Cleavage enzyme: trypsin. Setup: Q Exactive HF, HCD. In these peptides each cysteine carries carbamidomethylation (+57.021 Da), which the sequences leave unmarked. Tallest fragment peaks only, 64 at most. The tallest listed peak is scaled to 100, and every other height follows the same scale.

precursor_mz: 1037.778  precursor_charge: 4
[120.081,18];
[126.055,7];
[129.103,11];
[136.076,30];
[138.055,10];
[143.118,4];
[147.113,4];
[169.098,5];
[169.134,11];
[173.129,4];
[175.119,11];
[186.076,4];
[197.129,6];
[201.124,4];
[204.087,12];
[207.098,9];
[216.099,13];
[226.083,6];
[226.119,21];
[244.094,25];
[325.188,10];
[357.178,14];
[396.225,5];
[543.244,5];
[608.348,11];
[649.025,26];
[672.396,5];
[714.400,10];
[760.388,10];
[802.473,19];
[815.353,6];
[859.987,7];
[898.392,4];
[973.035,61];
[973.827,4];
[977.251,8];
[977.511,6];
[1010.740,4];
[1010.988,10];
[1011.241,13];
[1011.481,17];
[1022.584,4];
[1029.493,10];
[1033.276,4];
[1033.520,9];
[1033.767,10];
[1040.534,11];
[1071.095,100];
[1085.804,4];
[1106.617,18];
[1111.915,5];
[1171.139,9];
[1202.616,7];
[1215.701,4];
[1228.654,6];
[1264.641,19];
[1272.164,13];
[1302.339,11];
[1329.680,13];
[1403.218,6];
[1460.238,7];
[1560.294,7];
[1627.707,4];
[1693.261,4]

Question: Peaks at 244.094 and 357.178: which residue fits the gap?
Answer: Gap of 113.084 observed, consistent with residue mass 113.084 for leucine or isoleucine (L/I).

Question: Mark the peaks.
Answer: 175.119 -> y1 +R, 1215.701 -> y10, 608.348 -> y10^2, 672.396 -> y11^2 +K, 802.473 -> y13^2 +FI, 859.987 -> y14^2 +D, 973.035 -> y16^2 +PE, 649.025 -> y16^3, 1071.095 -> y18^2 +PV, 714.400 -> y18^3, 1106.617 -> y19^2 +A, 1171.139 -> y20^2 +E, 1228.654 -> y21^2 +D, 1272.164 -> y22^2 +S, 1329.680 -> y23^2 +D, 1403.218 -> y24^2 +F, 1460.238 -> y25^2 +N, 973.827 -> y25^3, 1560.294 -> y27^2 +SL, 1040.534 -> y27^3, 1111.915 -> y29^3 +TI, 1202.616 -> y32^3 +SNA, 1264.641 -> y34^3 +GE, 1302.339 -> y35^3 +L, 244.094 -> b2 +NE, 357.178 -> b3 +L, 543.244 -> b5 +GE, 815.353 -> b8 +SNA, 1029.493 -> b10 +TI, 226.083 -> b2-18, 898.392 -> b9-18, 1011.481 -> b10-18, 216.099 -> a2, 1033.276 -> prec-18^4, 1033.520 -> prec-17^4, 169.098 -> internal AP, 169.134 -> internal PV-28, 173.129 -> internal IS-28, 197.129 -> internal PV, 201.124 -> internal IS, 120.081 -> F immonium, 1033.767 -> prec-17^4 iso1

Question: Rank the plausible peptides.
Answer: NELGESNATISLNFDSDEAPVPEDFIKPTFTERPVIR, 99%

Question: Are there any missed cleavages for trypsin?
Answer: Zero.

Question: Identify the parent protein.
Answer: Hemolin (A0A8R2M820), residues 199 to 235 (not unique: other genes encoding it, 7).

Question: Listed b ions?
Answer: b2, b3, b5, b8 and b10.